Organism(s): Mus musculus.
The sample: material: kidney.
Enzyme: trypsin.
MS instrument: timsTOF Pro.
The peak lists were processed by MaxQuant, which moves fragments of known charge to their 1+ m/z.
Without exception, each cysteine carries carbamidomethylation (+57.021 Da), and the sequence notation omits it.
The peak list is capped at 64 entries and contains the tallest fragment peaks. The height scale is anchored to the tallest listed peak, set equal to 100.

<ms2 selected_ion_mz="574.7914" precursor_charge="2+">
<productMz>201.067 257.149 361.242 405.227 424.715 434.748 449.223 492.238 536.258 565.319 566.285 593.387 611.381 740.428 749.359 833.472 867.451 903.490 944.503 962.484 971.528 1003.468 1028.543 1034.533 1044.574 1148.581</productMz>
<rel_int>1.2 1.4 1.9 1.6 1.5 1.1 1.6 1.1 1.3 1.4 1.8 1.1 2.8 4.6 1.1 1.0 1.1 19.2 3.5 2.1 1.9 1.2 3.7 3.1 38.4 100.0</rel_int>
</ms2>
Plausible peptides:
1. NMYELHK[hydroxyisobutyryl]K (confidence 70%)
2. NMYELHKK[hydroxyisobutyryl] (confidence 20%)
The peaks do not settle the modification site.
Measured neutral mass: 1147.568 Da
Fragment matches (top candidate): 361.242 (y2), 611.381 (y4), 740.428 (y5), 903.490 (y6), 1034.533 (y7), 566.285 (precursor-NH3²⁺), 1148.581 (precursor)